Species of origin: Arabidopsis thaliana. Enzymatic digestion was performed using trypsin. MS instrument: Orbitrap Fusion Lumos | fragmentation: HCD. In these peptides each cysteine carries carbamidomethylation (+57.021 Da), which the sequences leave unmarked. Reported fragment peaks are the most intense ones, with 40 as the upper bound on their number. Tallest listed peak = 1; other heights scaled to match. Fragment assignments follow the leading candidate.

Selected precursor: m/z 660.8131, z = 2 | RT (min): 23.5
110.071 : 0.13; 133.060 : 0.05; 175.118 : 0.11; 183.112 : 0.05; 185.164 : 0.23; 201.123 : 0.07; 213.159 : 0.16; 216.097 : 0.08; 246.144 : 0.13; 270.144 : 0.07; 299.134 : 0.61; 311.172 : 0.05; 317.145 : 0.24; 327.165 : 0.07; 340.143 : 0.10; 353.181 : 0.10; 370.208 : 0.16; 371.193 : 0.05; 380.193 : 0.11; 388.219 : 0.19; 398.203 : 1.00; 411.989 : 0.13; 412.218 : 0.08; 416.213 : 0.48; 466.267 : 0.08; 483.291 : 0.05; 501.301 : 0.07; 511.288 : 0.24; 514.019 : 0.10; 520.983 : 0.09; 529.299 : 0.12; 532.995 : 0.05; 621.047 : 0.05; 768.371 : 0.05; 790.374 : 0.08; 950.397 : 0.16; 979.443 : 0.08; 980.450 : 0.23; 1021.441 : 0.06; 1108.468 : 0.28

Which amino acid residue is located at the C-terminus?
Arginine (R)

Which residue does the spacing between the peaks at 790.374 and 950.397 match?
Peak-to-peak difference 160.023; matches cysteine (C) with carbamidomethylation, residue mass 160.031.

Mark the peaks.
y(1): 175.118
a(2): 185.164
b(2): 213.159
y(6): 790.374
y(7): 950.397
y(8): 1021.441
y(9): 1108.468

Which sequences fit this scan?
1. VLSACEQTEQR (prob. 99%)